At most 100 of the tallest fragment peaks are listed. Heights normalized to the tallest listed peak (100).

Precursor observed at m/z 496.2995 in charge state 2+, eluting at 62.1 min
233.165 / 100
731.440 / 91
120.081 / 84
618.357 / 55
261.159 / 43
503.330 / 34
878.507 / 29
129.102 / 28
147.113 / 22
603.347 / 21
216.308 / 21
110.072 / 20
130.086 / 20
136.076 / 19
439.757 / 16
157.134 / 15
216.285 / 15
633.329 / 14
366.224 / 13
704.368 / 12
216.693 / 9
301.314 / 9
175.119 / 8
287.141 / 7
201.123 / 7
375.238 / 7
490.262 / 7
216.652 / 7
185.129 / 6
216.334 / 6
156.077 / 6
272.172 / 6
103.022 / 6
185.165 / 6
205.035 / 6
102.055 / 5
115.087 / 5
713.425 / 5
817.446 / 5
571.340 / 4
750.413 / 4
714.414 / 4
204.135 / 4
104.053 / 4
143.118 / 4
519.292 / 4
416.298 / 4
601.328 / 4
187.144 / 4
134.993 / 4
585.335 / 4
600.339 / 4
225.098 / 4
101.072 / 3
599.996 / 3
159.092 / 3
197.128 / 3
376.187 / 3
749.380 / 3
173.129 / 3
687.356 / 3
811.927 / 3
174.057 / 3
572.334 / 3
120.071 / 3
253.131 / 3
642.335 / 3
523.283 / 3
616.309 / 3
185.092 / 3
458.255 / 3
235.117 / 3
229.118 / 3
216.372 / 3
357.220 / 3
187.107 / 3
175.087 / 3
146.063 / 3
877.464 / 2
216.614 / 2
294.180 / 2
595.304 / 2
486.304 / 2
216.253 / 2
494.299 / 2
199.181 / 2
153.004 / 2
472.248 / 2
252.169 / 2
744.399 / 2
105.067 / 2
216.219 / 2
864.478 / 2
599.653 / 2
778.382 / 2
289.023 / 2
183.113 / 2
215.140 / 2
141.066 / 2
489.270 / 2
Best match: LFLDSLRK
How sure: 99%
Also possible: nothing close
Precursor mass error: -1.8 ppm; Matched intensity: 60%; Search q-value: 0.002; Source protein: Neurofibromin (Nf1, Q04690); Location: 298-305; Neutral mass: 990.584 Da; Order taken from the database: L6-R7
Assigned peaks:
147.113	y1
416.298	y3
503.330	y4
252.169	y4²⁺
618.357	y5
731.440	y6
366.224	y6²⁺
878.507	y7
439.757	y7²⁺
261.159	b2
489.270	b4
129.102	y1-H2O
130.086	y1-NH3
486.304	y4-NH3
600.339	y5-H2O
601.328	y5-NH3
713.425	y6-H2O
714.414	y6-NH3
357.220	y6-H2O²⁺
233.165	a2
173.129	int(SL-CO)
183.113	int(SL-H2O)
201.123	int(SL)
229.118	int(LD)
376.187	int(FLD)
472.248	int(DSLR)
120.081	immonium F

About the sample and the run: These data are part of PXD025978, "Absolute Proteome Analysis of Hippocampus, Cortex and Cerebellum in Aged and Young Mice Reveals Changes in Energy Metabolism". The sample was sourced from Mus musculus. Sample conditions: strain: C57BL/10J; extract: SDS lysate, MED FASP LysC and trypsin digest. Protease: trypsin. Instrument and fragmentation method: Q Exactive HF, HCD.